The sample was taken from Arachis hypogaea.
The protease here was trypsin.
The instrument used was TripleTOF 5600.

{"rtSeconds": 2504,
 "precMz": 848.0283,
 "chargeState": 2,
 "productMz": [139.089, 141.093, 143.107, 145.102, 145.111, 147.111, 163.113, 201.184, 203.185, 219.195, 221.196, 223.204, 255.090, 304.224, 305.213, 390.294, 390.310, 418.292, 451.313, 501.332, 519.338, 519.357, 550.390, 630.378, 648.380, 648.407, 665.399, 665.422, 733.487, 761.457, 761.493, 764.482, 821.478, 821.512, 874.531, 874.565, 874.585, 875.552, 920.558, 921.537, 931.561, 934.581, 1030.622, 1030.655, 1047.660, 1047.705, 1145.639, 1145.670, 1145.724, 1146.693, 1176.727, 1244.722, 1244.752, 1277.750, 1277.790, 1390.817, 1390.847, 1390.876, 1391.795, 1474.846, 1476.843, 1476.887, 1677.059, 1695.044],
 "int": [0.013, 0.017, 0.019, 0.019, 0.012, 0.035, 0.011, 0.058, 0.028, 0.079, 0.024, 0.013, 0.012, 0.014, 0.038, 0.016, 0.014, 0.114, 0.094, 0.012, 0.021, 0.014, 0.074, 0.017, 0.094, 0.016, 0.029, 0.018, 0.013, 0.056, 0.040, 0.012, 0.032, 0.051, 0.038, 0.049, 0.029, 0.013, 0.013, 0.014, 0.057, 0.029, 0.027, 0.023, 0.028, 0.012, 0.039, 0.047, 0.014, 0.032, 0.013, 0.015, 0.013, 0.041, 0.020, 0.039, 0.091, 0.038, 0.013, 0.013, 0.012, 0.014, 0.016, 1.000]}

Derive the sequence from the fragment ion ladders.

In neutral form, the 2+ precursor at m/z 848.0283 has a mass of 1694.042 Da.

y series, read from the C-terminus, beginning at water plus a proton (19.018):
y1 451.313: +432.295 = K(+304.21)
y2 550.390: +99.077 = V
y3 665.422: +115.032 = D
y4 764.482: +99.060 = V
y5 821.512: +57.030 = G
y6 934.581: +113.069 = L/I
y7 1047.660: +113.079 = L/I
y9 1277.750: +230.090 = a gap that fits E + T, or M + V (order open)
Remainder from the last y ion to MH+: 417.30 = L/I with the terminal +304.21

Stepping through the b ions from the N-terminus, beginning from a proton (1.007):
b1 418.292: +417.285 = L/I with the terminal +304.21
b2 519.338: +101.046 = T
b3 648.380: +129.042 = E
b4 761.457: +113.077 = L/I
b6 931.561: +170.104 = a gap that fits A + V, or G + L/I (order open)
b8 1145.670: +214.109 = a gap that fits D + V (order open)
b9 1244.752: +99.082 = V
Mass difference, last b ion to MH+ minus H2O: 432.29 = K(+304.21)

The matched peptide is (+304.21)-LTELLGVDVK(+304.21), calculated mass 1694.044 Da. Caveat: nothing in these steps tells L from I.

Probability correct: 0.99
Fragment assignments: 305.213 -> intact tag, 418.292 -> b1, 451.313 -> y1, 501.332 -> b2-18, 519.338 -> b2, 550.390 -> y2, 630.378 -> b3-18, 648.380 -> b3, 665.422 -> y3, 761.457 -> b4, 764.482 -> y4, 821.512 -> y5, 874.565 -> b5, 931.561 -> b6, 934.581 -> y6, 1030.655 -> b7, 1047.660 -> y7, 1145.670 -> b8, 1176.727 -> y8, 1244.752 -> b9, 1277.750 -> y9, 1695.044 -> parent